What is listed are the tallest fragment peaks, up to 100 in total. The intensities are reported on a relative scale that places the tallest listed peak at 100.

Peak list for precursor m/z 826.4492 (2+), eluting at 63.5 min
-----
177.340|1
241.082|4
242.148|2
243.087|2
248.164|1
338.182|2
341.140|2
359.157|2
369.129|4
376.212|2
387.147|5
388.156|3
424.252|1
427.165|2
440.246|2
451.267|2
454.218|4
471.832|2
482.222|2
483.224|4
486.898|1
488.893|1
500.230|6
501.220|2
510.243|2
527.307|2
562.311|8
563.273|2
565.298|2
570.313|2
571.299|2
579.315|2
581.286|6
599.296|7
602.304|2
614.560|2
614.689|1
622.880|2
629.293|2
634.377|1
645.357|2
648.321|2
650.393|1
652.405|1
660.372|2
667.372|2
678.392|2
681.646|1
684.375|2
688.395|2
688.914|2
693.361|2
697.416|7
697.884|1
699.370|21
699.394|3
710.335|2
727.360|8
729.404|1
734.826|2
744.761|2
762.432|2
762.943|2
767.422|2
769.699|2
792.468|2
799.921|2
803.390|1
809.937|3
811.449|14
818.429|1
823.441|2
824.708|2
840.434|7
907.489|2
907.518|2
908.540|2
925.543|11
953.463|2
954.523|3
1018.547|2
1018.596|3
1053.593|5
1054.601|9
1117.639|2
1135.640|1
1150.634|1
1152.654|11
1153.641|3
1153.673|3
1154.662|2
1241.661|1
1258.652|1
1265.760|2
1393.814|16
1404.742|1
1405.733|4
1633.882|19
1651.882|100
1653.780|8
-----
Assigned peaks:
m/z 248.164: y2 +TK
m/z 376.212: y3 +Q
m/z 562.311: y5 +SV
m/z 699.370: y6 +H
m/z 925.543: y8 +LL
m/z 1053.593: y9 +Q
m/z 527.307: y9++
m/z 1152.654: y10 +V
m/z 1265.760: y11 +I
m/z 1393.814: y12 +Q
m/z 697.416: y12++
m/z 387.147: b3 +EEQ
m/z 500.230: b4 +I
m/z 599.296: b5 +V
m/z 727.360: b6 +Q
m/z 840.434: b7 +L
m/z 1404.742: b12
m/z 907.518: y8-H2O
m/z 1135.640: y10-NH3
m/z 688.395: y12-H2O++
m/z 241.082: b2-H2O
m/z 482.222: b4-H2O
m/z 581.286: b5-H2O
m/z 710.335: b6-NH3
m/z 1258.652: b11-H2O
m/z 359.157: a3
m/z 571.299: a5
m/z 1651.882: precursor
m/z 338.182: internal-LHS
Best match: EEQIVQLLHSVQTK 0.99
Elemental formula: C72H122N20O24; Theoretical neutral mass: 1650.8941 Da; Share of listed intensity explained: 57%; Protein: ATP-dependent DNA/RNA helicase DHX36 (DHX36, Q05B79); Location: 95-108; Protein's organism: Bos taurus; Order not fixed by the main ion series: S10-V11, T13-K14

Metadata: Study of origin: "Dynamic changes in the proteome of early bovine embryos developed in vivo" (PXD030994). Species of origin: Bos taurus. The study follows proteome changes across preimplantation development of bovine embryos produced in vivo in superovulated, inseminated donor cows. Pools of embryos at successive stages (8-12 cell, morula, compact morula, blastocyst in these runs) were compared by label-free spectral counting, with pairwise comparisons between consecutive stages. Proteolysis: trypsin. The mass spectrometer was timsTOF Pro.